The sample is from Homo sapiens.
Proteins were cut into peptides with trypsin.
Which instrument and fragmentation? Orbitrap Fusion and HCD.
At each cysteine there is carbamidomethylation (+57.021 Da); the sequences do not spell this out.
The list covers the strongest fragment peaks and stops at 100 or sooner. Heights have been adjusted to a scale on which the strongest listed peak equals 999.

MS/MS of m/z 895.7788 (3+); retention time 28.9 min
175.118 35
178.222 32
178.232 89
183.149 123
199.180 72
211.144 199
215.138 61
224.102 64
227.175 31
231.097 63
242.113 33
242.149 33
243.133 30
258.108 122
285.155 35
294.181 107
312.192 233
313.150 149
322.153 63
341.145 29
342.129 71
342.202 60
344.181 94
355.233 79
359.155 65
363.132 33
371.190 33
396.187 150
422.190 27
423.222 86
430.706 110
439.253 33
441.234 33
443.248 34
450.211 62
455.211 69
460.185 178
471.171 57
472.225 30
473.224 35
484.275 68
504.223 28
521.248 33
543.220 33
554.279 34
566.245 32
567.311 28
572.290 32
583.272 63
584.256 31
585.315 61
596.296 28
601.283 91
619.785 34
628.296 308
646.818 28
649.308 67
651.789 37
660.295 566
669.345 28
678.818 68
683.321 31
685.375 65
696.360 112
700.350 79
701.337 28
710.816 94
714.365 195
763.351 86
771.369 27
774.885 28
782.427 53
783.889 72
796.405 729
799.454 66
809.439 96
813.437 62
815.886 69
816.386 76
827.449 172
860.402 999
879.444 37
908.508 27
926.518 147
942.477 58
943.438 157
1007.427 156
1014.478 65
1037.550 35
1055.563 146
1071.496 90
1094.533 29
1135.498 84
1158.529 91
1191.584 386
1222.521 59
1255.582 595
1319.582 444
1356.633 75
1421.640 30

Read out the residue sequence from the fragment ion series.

The precursor ion at m/z 895.7788 carries charge 3+, so its neutral mass is 2684.315 Da.

We read the y series from the C-terminus, starting from water plus a proton (19.018):
y1 175.118: +156.100 = R
y2 322.153: +147.035 = M(+15.99)
y3 450.211: +128.058 = Q
y4 521.248: +71.037 = A
y5 649.308: +128.060 = Q
y6 763.351: +114.043 = N
y7 860.402: +97.051 = P
y? 1135.498: +275.096 = a gap (could be M(+15.99) + Q, in either order)
y? 1222.521: +87.023 = S
y? 1319.582: +97.061 = P
Final y -> MH+: 1365.74 = a gap of unknown composition

Take a proton (1.007) as the start and read the b series from the N-terminus:
b2 227.175: +226.168 = maybe L/I + L/I
b3 355.233: +128.058 = Q
b4 484.275: +129.042 = E
b6 714.365: +230.090 = a gap (could be E + T, or M + V, in either order)
b7 827.449: +113.084 = L/I
b8 926.518: +99.069 = V
b9 1055.563: +129.045 = E

Between the cleavages of b 1055.563 and y 1319.582, by the precursor mass: 311.18 = a gap of unknown composition

Combined: [226.168]QE[230.090]LVE[311.18]PS[275.096]PNQAQM(+15.99)R. These steps give only the mass of each gap. Any L could be I.

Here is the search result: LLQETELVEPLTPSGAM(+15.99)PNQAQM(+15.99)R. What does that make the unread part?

- LL: calculated 226.168, observed 226.168
- TE: calculated 230.090, observed 230.090
- PLT: calculated 311.185, observed 311.18
- GAM(+15.99): calculated 275.094, observed 275.096
Its calculated mass is 2684.315 Da, and the precursor gives 2684.315.

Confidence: confident
Peak identities:
175.118  y1
322.153  y2
450.211  y3
521.248  y4
649.308  y5
763.351  y6
860.402  y7
430.706  y7²⁺
504.223  y8²⁺
1135.498  y10
1222.521  y11
1319.582  y12
660.295  y12²⁺
710.816  y13²⁺
815.886  y15²⁺
227.175  b2
355.233  b3
484.275  b4
714.365  b6
827.449  b7
926.518  b8
1055.563  b9
796.405  y7-CH4SO
422.190  y7-NH3²⁺
943.438  y8-CH4SO
472.225  y8-CH4SO²⁺
1014.478  y9-CH4SO
1071.496  y10-CH4SO
1158.529  y11-CH4SO
1255.582  y12-CH4SO
628.296  y12-CH4SO²⁺
1356.633  y13-CH4SO
678.818  y13-CH4SO²⁺
783.889  y15-CH4SO²⁺
567.311  b5-H2O
696.360  b6-H2O
809.439  b7-H2O
908.508  b8-H2O
1037.550  b9-H2O
199.180  a2
799.454  a7
183.149  internal PL-CO
211.144  internal PL
215.138  internal LT
224.102  internal PSG-H2O
231.097  internal ET
242.113  internal PSG
242.149  internal LQ
243.133  internal EL
258.108  internal QE
294.181  internal PLT-H2O
312.192  internal PLT
313.150  internal PSGA
341.145  internal QET-H2O
342.202  internal ELV
344.181  internal TEL
359.155  internal QET
363.132  internal SGAM(+15.99)
371.190  internal LQE
439.253  internal LVEP
441.234  internal EPLT
443.248  internal TELV
460.185  internal PSGAM(+15.99)
473.224  internal ETEL
816.386  y15²⁺ M+1